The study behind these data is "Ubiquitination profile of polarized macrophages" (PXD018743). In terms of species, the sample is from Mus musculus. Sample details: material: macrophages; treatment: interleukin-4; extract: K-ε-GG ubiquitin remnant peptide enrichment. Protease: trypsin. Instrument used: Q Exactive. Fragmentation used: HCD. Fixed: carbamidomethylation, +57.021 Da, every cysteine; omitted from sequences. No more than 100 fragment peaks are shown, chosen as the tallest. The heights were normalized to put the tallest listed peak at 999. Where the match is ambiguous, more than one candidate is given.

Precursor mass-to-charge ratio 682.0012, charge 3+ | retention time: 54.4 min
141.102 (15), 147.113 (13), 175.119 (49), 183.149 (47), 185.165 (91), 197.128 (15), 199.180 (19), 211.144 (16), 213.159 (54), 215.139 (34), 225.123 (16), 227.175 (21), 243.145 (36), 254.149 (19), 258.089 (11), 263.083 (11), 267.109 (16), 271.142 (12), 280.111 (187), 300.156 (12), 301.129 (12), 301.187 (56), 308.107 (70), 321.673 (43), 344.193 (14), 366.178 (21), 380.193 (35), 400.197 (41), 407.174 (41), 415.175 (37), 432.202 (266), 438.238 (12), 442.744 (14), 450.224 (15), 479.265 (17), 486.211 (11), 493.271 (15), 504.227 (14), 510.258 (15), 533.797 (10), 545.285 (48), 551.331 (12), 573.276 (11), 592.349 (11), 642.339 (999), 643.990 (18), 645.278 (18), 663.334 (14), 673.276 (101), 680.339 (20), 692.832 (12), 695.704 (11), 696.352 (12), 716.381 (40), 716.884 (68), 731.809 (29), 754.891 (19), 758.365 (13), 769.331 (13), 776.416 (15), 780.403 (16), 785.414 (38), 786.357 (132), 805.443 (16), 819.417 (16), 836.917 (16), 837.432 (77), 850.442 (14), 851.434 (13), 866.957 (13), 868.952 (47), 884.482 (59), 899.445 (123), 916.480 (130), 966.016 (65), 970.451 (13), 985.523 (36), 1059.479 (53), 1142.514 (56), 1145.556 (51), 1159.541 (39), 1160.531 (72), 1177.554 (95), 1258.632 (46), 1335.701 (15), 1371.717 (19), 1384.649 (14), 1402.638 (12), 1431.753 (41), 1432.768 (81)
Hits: {"CFVEHILCTK[GG]PLPCR": 0.99}
Modified residues: a diglycine remnant of ubiquitin on K10
Intensity explained: 67%
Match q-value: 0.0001
Residues whose order the peaks leave open: C1-F2, P13-C14
Ion assignments:
y5: 642.339
y3: 432.202
a2: 280.111
b6: 786.357
b7: 899.445
b5: 673.276
b9: 1160.531
b2: 308.107
y6: 884.482
b9-H2O: 1142.514
b8: 1059.479
y8: 1145.556
y1: 175.119
y4: 545.285
internal PL-CO: 183.149
y13^2+: 868.952
y9: 1258.632
y5^2+: 321.673
b3: 407.174
y3-NH3: 415.175
y7: 985.523
internal EHI: 380.193
internal IL: 227.175
internal VEH: 366.178
internal IL-CO: 199.180
y10: 1371.717
y11^2+: 754.891
a5: 645.278
internal VEHI: 479.265
internal PL: 211.144
internal EH: 267.109
y12^2+: 819.417
b7^2+: 450.224
y7^2+: 493.271
b10-H2O: 1384.649
y6^2+: 442.744
internal TK[GG]: 344.193
internal CTK[GG]: 504.227
a6: 758.365
b10-H2O^2+: 692.832
b10: 1402.638
internal PC: 258.089
internal CTK[GG]-H2O: 486.211
y8^2+: 573.276